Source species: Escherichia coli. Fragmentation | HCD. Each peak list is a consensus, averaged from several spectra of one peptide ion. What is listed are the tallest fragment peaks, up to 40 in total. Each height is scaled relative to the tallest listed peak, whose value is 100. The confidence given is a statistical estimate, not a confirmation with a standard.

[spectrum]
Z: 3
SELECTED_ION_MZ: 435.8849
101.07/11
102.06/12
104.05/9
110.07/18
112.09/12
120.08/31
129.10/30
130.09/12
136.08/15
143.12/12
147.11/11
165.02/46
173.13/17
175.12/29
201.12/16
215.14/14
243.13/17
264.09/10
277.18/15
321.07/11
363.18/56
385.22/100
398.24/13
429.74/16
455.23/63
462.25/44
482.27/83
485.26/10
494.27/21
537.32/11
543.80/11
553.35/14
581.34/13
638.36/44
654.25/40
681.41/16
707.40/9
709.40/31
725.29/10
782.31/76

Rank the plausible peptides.
RIDPVGAC[+31.9898]VGMR - very high

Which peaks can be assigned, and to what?
ion	m/z
y1	175.12
y3	363.18
y4	462.25
b3	385.22
b4	482.27
b5	581.34
b6	638.36
b7	709.40
a5	553.35
a7	681.41
Imm-M	104.05
Imm-R-NH3	112.09

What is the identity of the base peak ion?
Identity of m/z 385.22: b3 - the first 3 residues (RID), charge 1+.